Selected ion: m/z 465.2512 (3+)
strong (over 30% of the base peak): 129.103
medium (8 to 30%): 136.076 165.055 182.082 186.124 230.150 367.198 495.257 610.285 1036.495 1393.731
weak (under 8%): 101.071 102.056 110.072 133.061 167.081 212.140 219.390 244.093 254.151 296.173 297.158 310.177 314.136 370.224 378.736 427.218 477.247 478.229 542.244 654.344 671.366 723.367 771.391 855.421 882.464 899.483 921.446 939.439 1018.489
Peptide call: KTKPSELDQGKY
Match probability: 0.99
Molecular formula: C61H100N16O21; Monoisotopic mass: 1392.7249 Da; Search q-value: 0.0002
Marked peaks: 182.082 = y1, 310.177 = y2, 367.198 = y3, 495.257 = y4, 610.285 = y5, 723.367 = y6, 939.439 = y8, 1036.495 = y9, 230.150 = b2, 671.366 = b6, 899.483 = b8, 477.247 = y4-18, 478.229 = y4-17, 1018.489 = y9-18, 212.140 = b2-18, 654.344 = b6-17, 882.464 = b8-17, 1393.731 = precursor, 314.136 = internal-PSE, 427.218 = internal-PSEL, 542.244 = internal-PSELD, 101.071 = Q immonium, 102.056 = E immonium, 136.076 = Y immonium

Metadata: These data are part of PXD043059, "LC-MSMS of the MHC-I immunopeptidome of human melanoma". The sample is from Homo sapiens. Conditions of this sample: extract: MHC class I immunoprecipitated peptides. The spectra come from peptides that were not subjected to protease digestion. Note that the instrument was orbitrap.